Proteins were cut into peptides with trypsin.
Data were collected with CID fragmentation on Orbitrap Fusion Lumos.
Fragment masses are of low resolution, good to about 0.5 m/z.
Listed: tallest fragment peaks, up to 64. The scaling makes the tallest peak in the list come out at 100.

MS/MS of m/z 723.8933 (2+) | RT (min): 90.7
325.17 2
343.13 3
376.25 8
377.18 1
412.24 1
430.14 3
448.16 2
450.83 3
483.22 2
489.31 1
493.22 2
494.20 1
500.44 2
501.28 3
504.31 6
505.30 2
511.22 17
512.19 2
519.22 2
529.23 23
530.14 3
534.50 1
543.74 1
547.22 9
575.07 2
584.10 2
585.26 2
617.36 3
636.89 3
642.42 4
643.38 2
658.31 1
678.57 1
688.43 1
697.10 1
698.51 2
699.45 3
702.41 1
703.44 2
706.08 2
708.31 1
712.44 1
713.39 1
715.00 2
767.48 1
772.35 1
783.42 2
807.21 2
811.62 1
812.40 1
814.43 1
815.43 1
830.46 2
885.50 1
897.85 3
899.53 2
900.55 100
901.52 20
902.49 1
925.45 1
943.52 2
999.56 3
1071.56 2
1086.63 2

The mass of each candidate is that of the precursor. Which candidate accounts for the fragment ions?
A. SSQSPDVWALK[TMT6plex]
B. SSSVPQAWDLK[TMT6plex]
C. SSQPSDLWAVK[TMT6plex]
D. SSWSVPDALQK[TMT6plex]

The answer is D.

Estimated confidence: very strong
Annotated peaks:
343.13  b3-H2O
376.25  y1
377.18  y1 iso1
430.14  b4-H2O
450.83  y6(2+)
500.44  y7(2+)
504.31  y2
505.30  y2 iso1
519.22  a5
529.23  b5-H2O
530.14  b5-H2O iso1
547.22  b5
617.36  y3
636.89  y9(2+)
715.00  parent-H2O(2+)
900.55  y6
901.52  y6 iso1
999.56  y7
1071.56  b10
1086.63  y8